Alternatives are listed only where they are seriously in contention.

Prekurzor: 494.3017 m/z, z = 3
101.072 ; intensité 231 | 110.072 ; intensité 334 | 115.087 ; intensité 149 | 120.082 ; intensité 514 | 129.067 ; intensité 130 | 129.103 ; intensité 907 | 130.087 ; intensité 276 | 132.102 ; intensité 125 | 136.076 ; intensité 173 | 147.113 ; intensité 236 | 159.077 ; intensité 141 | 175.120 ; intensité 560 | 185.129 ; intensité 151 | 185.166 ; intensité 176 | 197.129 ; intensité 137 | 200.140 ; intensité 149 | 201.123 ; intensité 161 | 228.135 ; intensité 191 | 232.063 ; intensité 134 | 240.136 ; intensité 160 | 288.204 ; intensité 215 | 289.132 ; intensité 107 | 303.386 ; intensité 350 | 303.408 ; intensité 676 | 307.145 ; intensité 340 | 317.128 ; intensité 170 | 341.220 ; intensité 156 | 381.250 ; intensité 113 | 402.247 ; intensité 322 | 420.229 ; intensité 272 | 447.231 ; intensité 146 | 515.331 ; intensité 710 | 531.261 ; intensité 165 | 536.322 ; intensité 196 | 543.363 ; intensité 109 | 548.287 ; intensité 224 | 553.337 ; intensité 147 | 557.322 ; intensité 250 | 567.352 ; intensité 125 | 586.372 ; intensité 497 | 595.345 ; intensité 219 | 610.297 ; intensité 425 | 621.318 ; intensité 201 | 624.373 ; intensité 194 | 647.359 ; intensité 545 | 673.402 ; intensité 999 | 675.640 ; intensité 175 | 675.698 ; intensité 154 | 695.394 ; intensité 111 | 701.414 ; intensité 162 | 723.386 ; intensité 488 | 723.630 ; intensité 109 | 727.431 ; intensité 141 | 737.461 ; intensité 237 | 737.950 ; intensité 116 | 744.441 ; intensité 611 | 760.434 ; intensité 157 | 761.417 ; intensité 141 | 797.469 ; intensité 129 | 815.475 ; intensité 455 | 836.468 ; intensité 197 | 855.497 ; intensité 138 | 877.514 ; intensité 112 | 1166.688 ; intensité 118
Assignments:
| m/z | ion |
|---|---|
| 175.12 | y1 |
| 288.20 | y2 |
| 402.25 | y3 |
| 515.33 | y4 |
| 586.37 | y5 |
| 673.40 | y6 |
| 744.44 | y7 |
| 815.48 | y8 |
| 553.34 | b5 |
| 737.46 | b7 |
| 797.47 | y8-18 |
| 877.51 | b9-18 |
| 341.22 | internal INL |
| 381.25 | internal PVLA |
Leading candidate: VKEPVLAASAINLR
ID confidence: 0.99
Could also be: n/a
Modified residues: none; Chemical formula: C66H117N19O19; Monoisotopic mass: 1479.8773 Da; Precursor mass error: +4.0 ppm; Taxon: Drosophila melanogaster; Precursor neutral mass: 1479.883 Da; Order not fixed by the main ion series: V1-V5

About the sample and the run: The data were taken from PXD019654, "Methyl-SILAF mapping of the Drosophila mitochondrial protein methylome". The sample originates from Drosophila melanogaster. The protease used was trypsin. Fragmentation method: HCD.